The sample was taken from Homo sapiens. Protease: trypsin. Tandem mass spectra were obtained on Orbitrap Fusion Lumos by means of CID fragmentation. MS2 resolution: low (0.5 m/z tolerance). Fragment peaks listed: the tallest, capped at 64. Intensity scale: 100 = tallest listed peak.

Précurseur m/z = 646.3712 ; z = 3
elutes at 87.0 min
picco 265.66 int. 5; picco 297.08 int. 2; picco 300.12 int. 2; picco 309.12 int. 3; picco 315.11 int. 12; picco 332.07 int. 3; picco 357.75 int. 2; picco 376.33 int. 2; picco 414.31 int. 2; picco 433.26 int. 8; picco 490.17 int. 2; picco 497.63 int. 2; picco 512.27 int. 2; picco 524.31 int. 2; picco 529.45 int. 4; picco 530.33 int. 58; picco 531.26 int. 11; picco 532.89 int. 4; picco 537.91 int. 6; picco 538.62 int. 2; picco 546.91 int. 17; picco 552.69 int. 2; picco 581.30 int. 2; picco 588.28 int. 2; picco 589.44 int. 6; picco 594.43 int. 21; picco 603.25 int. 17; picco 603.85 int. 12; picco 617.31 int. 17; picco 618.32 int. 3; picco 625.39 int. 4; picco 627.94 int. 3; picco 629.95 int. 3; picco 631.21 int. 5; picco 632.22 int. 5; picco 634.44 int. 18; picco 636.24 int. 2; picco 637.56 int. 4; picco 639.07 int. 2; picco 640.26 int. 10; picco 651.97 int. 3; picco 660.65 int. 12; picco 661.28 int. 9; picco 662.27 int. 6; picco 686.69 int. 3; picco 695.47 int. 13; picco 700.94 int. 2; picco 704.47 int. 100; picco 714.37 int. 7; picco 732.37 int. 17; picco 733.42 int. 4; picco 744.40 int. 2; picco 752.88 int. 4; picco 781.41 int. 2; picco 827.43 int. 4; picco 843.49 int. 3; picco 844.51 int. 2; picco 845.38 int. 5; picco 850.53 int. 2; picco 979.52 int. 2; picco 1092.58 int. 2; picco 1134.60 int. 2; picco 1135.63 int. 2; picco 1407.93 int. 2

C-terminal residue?
K, lysine.

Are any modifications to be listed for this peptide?
Yes, the peptide has a TMT 6/10/11-plex tag on K2 and a TMT 6/10/11-plex tag on K13.

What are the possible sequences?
{"TK[TMT6plex]EVYELLDSPGK[TMT6plex]": "confident, 99%"}

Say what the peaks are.
y1 at 376.33, y2 at 433.26, y3 at 530.33, y3++ at 265.66, y4 at 617.31, y4++ at 309.12, y5 at 732.37, y6 at 845.38, b3 at 588.28, b6 at 979.52, b7 at 1092.58, b7++ at 546.91, b8++ at 603.25, b9++ at 660.65, b10++ at 704.47, b11++ at 752.88, b12++ at 781.41, y3-H2O at 512.27, y5-H2O at 714.37, y6-H2O at 827.43, y6-H2O++ at 414.31, b7-H2O++ at 537.91, b8-H2O++ at 594.43, b9-H2O++ at 651.97, b10-H2O++ at 695.47, precursor-H2O+++ at 640.26, y3 isotope at 531.26, y4 isotope at 618.32, y5 isotope at 733.42

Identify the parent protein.
Bifunctional phosphoribosylaminoimidazole carboxylase/phosphoribosylaminoimidazole succinocarboxamide synthetase (PAICS, P22234), residues 18 to 30.

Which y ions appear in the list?
y1, y2, y3, y4, y5 and y6.

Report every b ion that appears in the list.
b3, b6, b7, b8, b9, b10, b11 and b12.

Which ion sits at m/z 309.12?
The peak at m/z 309.12 is assigned to y4++, which represents the last 4 residues (SPGK), charge 2+.